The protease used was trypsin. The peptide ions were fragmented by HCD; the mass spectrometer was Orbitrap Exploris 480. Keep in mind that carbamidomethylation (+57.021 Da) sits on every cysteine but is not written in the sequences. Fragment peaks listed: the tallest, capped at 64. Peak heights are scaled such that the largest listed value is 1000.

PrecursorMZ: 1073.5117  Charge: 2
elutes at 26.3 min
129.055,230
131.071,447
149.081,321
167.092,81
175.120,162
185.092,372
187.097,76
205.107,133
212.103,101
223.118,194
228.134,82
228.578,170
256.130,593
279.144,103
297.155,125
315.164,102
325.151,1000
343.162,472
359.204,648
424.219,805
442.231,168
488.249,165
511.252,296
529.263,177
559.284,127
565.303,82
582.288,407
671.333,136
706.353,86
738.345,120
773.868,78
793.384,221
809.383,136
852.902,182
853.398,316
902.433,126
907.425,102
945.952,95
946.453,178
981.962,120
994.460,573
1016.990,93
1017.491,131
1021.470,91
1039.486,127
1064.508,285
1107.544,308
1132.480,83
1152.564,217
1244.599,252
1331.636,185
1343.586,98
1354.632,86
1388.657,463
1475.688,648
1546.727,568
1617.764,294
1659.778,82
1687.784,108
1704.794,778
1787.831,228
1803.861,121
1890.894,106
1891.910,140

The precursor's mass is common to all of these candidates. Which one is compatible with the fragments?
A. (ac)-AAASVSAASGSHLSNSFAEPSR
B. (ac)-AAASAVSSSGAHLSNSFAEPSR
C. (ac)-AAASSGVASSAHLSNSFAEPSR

Select A ((ac)-AAASVSAASGSHLSNSFAEPSR). Looking at matched b and y ions, we get 33 for A, 23 for B and 22 for C.

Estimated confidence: almost certain, 99%
Peak assignments: 175.120 -> y1 | 185.092 -> b2 | 228.134 -> a3 | 256.130 -> b3 | 315.164 -> a4 | 325.151 -> b4-H2O | 343.162 -> b4 | 359.204 -> y3 | 424.219 -> b5-H2O | 442.231 -> b5 | 488.249 -> y4 | 511.252 -> b6-H2O | 529.263 -> b6 | 559.284 -> y5 | 582.288 -> b7-H2O | 671.333 -> b8 | 706.353 -> y6 | 738.345 -> y14^2 | 773.868 -> y15^2 | 793.384 -> y7 | 809.383 -> y16^2 | 852.902 -> y17^2 | 853.398 -> y17^2 iso1 | 907.425 -> y8 | 945.952 -> y19^2 | 946.453 -> y19^2 iso1 | 994.460 -> y9 | 1016.990 -> y21^2 | 1017.491 -> y21^2 iso1 | 1021.470 -> b12-H2O | 1039.486 -> b12 | 1064.508 -> precursor-H2O^2 | 1107.544 -> y10 | 1152.564 -> b13 | 1244.599 -> y11 | 1331.636 -> y12 | 1388.657 -> y13 | 1475.688 -> y14 | 1546.727 -> y15 | 1617.764 -> y16 | 1687.784 -> y17-NH3 | 1704.794 -> y17 | 1787.831 -> b19 | 1803.861 -> y18 | 1890.894 -> y19 | 1891.910 -> y19 iso1